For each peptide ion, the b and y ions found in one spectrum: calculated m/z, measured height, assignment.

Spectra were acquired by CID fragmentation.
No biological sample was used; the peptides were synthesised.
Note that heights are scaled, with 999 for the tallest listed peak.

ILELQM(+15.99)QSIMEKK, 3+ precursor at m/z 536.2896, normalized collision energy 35
227.1754	77	b(2)
268.1490	1	y(4)++
275.2078	15	y(2)
356.2180	15	b(3)
368.2071	2	y(6)++
404.2504	7	y(3)
432.2364	6	y(7)++
469.3021	10	b(4)
505.7541	17	y(8)++
535.2908	1	y(4)
569.7834	22	y(9)++
597.3607	6	b(5)
626.3254	129	y(10)++
690.8467	999	y(11)++
735.4069	4	y(6)
744.3961	3	b(6)
747.3887	234	y(12)++
863.4655	11	y(7)
872.4546	2	b(7)
959.4866	3	b(8)
1010.5009	1	y(8)
1072.5707	1	b(9)
1138.5594	1	y(9)
1203.6112	1	b(10)
1332.6538	1	b(11)

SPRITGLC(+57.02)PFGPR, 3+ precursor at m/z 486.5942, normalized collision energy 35
165.1002	1	y(3)++
171.1002	6	b(3)++
175.1190	15	y(1)
185.0921	10	b(2)
272.1717	20	y(2)
278.1661	6	b(5)++
287.1608	540	y(5)++
306.6768	3	b(6)++
329.1932	80	y(3)
341.1932	7	b(3)
363.2189	88	b(7)++
367.1761	190	y(6)++
423.7182	17	y(7)++
443.2342	999	b(8)++
452.2289	22	y(8)++
454.2773	36	b(4)
476.2616	72	y(4)
502.7527	8	y(9)++
555.3250	22	b(5)
559.2948	5	y(10)++
565.2948	73	b(10)++
573.3143	977	y(5)
593.8055	33	b(11)++
612.3464	26	b(6)
642.3319	20	b(12)++
685.8717	8	y(12)++
725.4304	122	b(7)
733.3450	46	y(6)
846.4291	1	y(7)
885.4611	168	b(8)
903.4506	2	y(8)
982.5139	1	b(9)
1004.4982	1	y(9)
1129.5823	1	b(10)

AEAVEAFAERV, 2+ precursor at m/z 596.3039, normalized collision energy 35
201.0870	36	b(2)
272.1241	56	b(3)
274.1874	37	y(2)
311.1714	1	y(5)++
371.1925	69	b(4)
403.2299	65	y(3)
411.2112	6	y(7)++
460.7455	4	y(8)++
474.2671	113	y(4)
496.2640	18	y(9)++
500.2351	55	b(5)
537.7643	999	b(10)++
560.7853	8	y(10)++
571.2722	72	b(6)
621.3355	138	y(5)
692.3726	132	y(6)
718.3406	76	b(7)
789.3777	50	b(8)
821.4152	203	y(7)
918.4203	43	b(9)
920.4836	50	y(8)
991.5208	69	y(9)
1074.5215	14	b(10)

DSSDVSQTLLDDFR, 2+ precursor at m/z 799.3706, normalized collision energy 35
290.0983	14	b(3)
322.1874	233	y(2)
405.1252	103	b(4)
437.2143	133	y(3)
440.2322	15	y(7)++
504.1936	288	b(5)
504.2614	288	y(8)++
547.7775	8	y(9)++
552.2413	580	y(4)
591.2256	79	b(6)
597.3117	16	y(10)++
654.8251	8	y(11)++
665.3253	613	y(5)
698.3412	95	y(12)++
719.2842	127	b(7)
741.8572	16	y(13)++
778.4094	328	y(6)
820.3319	93	b(8)
879.4570	498	y(7)
933.4160	203	b(9)
1007.5156	211	y(8)
1046.5000	296	b(10)
1094.5476	999	y(9)
1161.5270	103	b(11)
1193.6161	96	y(10)
1276.5540	83	b(12)
1308.6431	40	y(11)
1395.6750	10	y(12)
1423.6223	48	b(13)

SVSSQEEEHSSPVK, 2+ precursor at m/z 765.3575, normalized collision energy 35
246.1812	8	y(2)
274.1397	16	b(3)
343.2340	135	y(3)
361.1718	3	b(4)
392.2034	2	y(7)++
430.2660	111	y(4)
456.7247	1	y(8)++
489.2303	12	b(5)
517.2980	155	y(5)
521.2460	7	y(9)++
550.7281	1	b(10)++
585.2753	39	y(10)++
594.2442	4	b(11)++
618.2729	35	b(6)
628.7913	220	y(11)++
642.7706	8	b(12)++
654.3569	237	y(6)
672.3073	999	y(12)++
692.3047	9	b(13)++
721.8416	34	y(13)++
747.3156	306	b(7)
783.3995	121	y(7)
876.3582	17	b(8)
912.4421	189	y(8)
1013.4171	152	b(9)
1041.4847	247	y(9)
1100.4491	131	b(10)
1169.5433	167	y(10)
1187.4811	128	b(11)
1256.5753	77	y(11)
1284.5338	2	b(12)
1343.6074	145	y(12)
1383.6023	112	b(13)

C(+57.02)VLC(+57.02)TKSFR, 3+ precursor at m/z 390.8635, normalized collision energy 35
175.1190	126	y(1)
205.1133	10	y(3)++
260.1064	111	b(2)
269.1608	14	y(4)++
319.6847	43	y(5)++
322.1874	11	y(2)
373.1904	245	b(3)
381.6855	560	b(6)++
399.7000	87	y(6)++
409.2194	47	y(3)
425.2015	27	b(7)++
456.2420	999	y(7)++
505.7762	170	y(8)++
533.2211	19	b(4)
537.3143	19	y(4)
634.2687	16	b(5)
638.3621	16	y(5)

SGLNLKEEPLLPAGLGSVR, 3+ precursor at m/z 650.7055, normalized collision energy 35
258.1448	5	b(3)
266.1661	1	y(5)++
274.1874	7	y(2)
307.1870	3	b(6)++
330.1954	1	y(7)++
361.2194	28	y(3)
372.1878	6	b(4)
378.7218	733	y(8)++
418.2408	126	y(4)
435.2638	144	y(9)++
436.2296	13	b(8)++
485.2718	69	b(5)
531.3250	43	y(5)
540.3322	57	y(11)++
541.2980	109	b(10)++
588.3464	232	y(6)
597.8401	999	b(11)++
613.3668	25	b(6)
659.3835	67	y(7)
669.3748	12	y(13)++
681.8850	50	b(13)++
710.3958	105	b(14)++
733.4223	13	y(14)++
742.4094	7	b(7)
756.4363	795	y(8)
789.9643	15	y(15)++
838.9645	25	b(17)++
846.9858	19	y(16)++
869.5203	42	y(9)
871.4520	34	b(8)
903.5278	5	y(17)++
968.5048	5	b(9)
982.6044	5	y(10)
1079.6571	1	y(11)
1081.5887	84	b(10)
1194.6729	245	b(11)
1208.6997	1	y(12)
1362.7627	1	b(13)
1419.7842	1	b(14)
1578.9214	1	y(15)

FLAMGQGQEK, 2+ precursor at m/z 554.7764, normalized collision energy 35
261.1598	342	b(2)
276.1554	20	y(2)
295.1506	9	y(5)++
323.6614	7	y(6)++
332.1969	236	b(3)
389.1816	27	y(7)++
404.2140	14	y(3)
424.7002	229	y(8)++
461.2354	121	y(4)
463.2374	93	b(4)
481.2422	110	y(9)++
520.2588	37	b(5)
589.2940	85	y(5)
646.3155	478	y(6)
648.3174	67	b(6)
705.3389	24	b(7)
777.3560	386	y(7)
833.3975	42	b(8)
848.3931	999	y(8)
961.4772	36	y(9)
962.4400	88	b(9)

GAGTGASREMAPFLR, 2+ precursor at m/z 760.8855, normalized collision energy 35
287.1350	31	b(4)
288.2030	75	y(2)
344.1565	19	b(5)
394.1883	11	b(9)++
415.1936	44	b(6)
432.2258	16	y(7)++
435.2714	33	y(3)
459.7085	25	b(10)++
502.2256	45	b(7)
510.2764	47	y(8)++
532.3242	627	y(4)
543.7535	83	b(12)++
553.7924	95	y(9)++
589.3110	110	y(10)++
603.3613	418	y(5)
617.8217	170	y(11)++
658.3267	282	b(8)
668.3455	146	y(12)++
673.8297	98	b(14)++
696.8563	239	y(13)++
732.3748	222	y(14)++
734.4018	809	y(6)
787.3693	318	b(9)
863.4444	527	y(7)
918.4098	267	b(10)
989.4469	999	b(11)
1019.5455	38	y(8)
1086.4996	27	b(12)
1106.5775	46	y(9)
1177.6146	16	y(10)
1233.5681	323	b(13)
1234.6361	161	y(11)
1335.6838	10	y(12)
1346.6521	599	b(14)
1392.7052	22	y(13)

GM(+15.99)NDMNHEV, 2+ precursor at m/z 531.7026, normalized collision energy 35
205.0641	212	b(2)
247.1288	18	y(2)
315.1392	4	y(5)++
319.1071	78	b(3)
372.6527	10	y(6)++
384.1878	212	y(3)
408.6418	22	b(7)++
429.6742	75	y(7)++
434.1340	266	b(4)
473.1631	999	b(8)++
498.2307	377	y(4)
503.1919	183	y(8)++
565.1745	161	b(5)
629.2712	390	y(5)
679.2174	52	b(6)
744.2981	227	y(6)
816.2763	99	b(7)
858.3411	893	y(7)
945.3189	52	b(8)

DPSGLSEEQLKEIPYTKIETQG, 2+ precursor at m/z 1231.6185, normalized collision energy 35
357.1405	1	b(4)
434.1881	3	y(4)
470.2245	11	b(5)
547.2722	6	y(5)
557.2566	8	b(6)
657.3146	4	b(12)++
675.3672	27	y(6)
686.2991	14	b(7)
760.4219	1	y(13)++
762.3831	3	b(14)++
776.4149	28	y(7)
815.3417	35	b(8)
824.4512	2	y(14)++
843.9147	3	b(15)++
888.9725	4	y(15)++
894.4385	4	b(16)++
939.4782	17	y(8)
943.4003	55	b(9)
953.4938	7	y(16)++
958.4860	25	b(17)++
997.0098	26	y(17)++
1015.0280	47	b(18)++
1036.5310	355	y(9)
1053.5519	8	y(18)++
1056.4844	82	b(10)
1079.5493	64	b(19)++
1082.0626	57	y(19)++
1125.5786	90	y(20)++
1130.0731	31	b(20)++
1149.6150	58	y(10)
1174.1050	999	y(21)++
1184.5793	25	b(11)
1194.1024	57	b(21)++
1278.6576	31	y(11)
1313.6219	63	b(12)
1406.7526	51	y(12)
1426.7061	313	b(13)
1519.8367	25	y(13)
1523.7588	7	b(14)
1647.8953	14	y(14)
1686.8221	18	b(15)
1776.9379	18	y(15)
1787.8698	16	b(16)
1905.9803	6	y(16)
1915.9647	12	b(17)
1993.0125	11	y(17)

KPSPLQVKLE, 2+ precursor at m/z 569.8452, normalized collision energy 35
226.1550	201	b(2)
261.1445	244	y(2)
262.1656	20	b(5)++
313.1870	27	b(3)
326.1949	15	b(6)++
365.2289	8	y(6)++
375.7291	13	b(7)++
389.2395	171	y(3)
410.2398	8	b(4)
413.7553	57	y(7)++
439.7766	76	b(8)++
457.2713	23	y(8)++
488.3079	145	y(4)
496.3186	999	b(9)++
505.7977	261	y(9)++
523.3239	46	b(5)
616.3665	48	y(5)
651.3824	144	b(6)
729.4505	19	y(6)
750.4509	527	b(7)
826.5033	183	y(7)
878.5458	560	b(8)
913.5353	260	y(8)
991.6299	79	b(9)
1010.5881	211	y(9)